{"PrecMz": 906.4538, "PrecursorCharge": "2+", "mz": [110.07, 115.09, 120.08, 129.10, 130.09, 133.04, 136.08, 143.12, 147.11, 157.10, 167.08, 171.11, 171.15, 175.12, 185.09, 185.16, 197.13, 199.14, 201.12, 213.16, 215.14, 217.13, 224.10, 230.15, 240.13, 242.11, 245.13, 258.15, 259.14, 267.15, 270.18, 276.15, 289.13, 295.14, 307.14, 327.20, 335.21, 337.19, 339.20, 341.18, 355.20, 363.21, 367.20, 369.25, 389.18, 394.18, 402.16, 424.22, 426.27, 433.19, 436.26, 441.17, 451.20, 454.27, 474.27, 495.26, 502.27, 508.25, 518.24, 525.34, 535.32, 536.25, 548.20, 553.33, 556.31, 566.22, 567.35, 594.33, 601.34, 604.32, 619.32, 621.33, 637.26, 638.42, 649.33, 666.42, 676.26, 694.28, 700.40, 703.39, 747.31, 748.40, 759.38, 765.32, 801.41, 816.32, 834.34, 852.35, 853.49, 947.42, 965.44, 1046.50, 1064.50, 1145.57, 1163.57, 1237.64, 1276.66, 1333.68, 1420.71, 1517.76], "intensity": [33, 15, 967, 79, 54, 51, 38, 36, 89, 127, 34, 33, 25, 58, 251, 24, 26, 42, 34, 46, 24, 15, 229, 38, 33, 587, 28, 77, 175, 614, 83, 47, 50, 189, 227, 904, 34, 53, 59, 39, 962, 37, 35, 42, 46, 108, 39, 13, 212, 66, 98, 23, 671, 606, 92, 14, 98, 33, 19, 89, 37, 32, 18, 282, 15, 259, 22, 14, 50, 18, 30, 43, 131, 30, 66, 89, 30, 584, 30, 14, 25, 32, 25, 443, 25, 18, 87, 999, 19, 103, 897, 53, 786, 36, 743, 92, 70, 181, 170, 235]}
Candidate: FFPSGIVVLSAGADGSC(cam)K
Estimated probability: 0.99
Modifications: carbamidomethylation on C17; Elemental formula: C81H126N20O25S; Precursor mass error: +0.4 ppm; Species: Spodoptera frugiperda; Neutral mass: 1810.893 Da
Ion assignments: 852.35 [y9+]; 120.08 [imm F]; 355.20 [PSGI internal]; 965.44 [y10+]; 1064.50 [y11+]; 1163.57 [y12+]; 451.20 [y4+]; 267.15 [a2+]; 454.27 [PSGIV internal]; 242.11 [PSG internal]; 694.28 [y7+]; 765.32 [y8+]; 553.33 [PSGIVV internal]; 566.22 [y5+]; 185.09 [PS internal]; 1517.76 [y16+]; 224.10 [PSG-H2O internal]; 307.14 [y2+]; 295.14 [b2+]; 1333.68 [y14+]; 1420.71 [y15+]; 637.26 [y6+]; 157.10 [PS-CO internal]; 394.18 [y3+]; 947.42 [y10-H2O+]; 147.11 [y1+]; 834.34 [y9-H2O+]; 270.18 [GIV internal]; 129.10 [y1-H2O+]; 258.15 [SGI internal]; 1276.66 [y13+]; 433.19 [y4-H2O+]; 649.33 [b6+]; 130.09 [y1-NH3+]; 1046.50 [y11-H2O+]; 133.04 [imm C(cam)]; 289.13 [y2-H2O+]; 213.16 [IV internal]; 389.18 [FPSG internal]; 199.14 [VV internal]; 369.25 [GIVV internal]; 1145.57 [y12-H2O+]; 143.12 [GI-CO internal]; 201.12 [LS internal]; 167.08 [PS-H2O internal]; 171.11 [GI internal]; 240.13 [SGI-H2O internal]; 508.25 [a5+]; 536.25 [b5+]; 748.40 [b7+]; 245.13 [FP internal]; 759.38 [y16++]; 747.31 [y8-H2O+]; 171.15 [VV-CO internal]; 185.16 [IV-CO internal]; 518.24 [b5-H2O+]; 217.13 [FP-CO internal]

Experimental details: Species listed for the study: Spodoptera frugiperda and Trichoplusia ni. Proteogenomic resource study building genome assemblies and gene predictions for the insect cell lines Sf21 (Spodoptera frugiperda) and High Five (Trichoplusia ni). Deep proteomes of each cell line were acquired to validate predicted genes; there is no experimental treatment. Experimental condition: strain: Sf21; material: cells; extract: tryptic peptides, high pH reversed-phase prefractionated; method: MaxQuant Andromeda peak list, HCD FTMS. Digestion protease: trypsin. Multiply charged fragments may be listed at their singly charged m/z, since the data were charge-deconvoluted.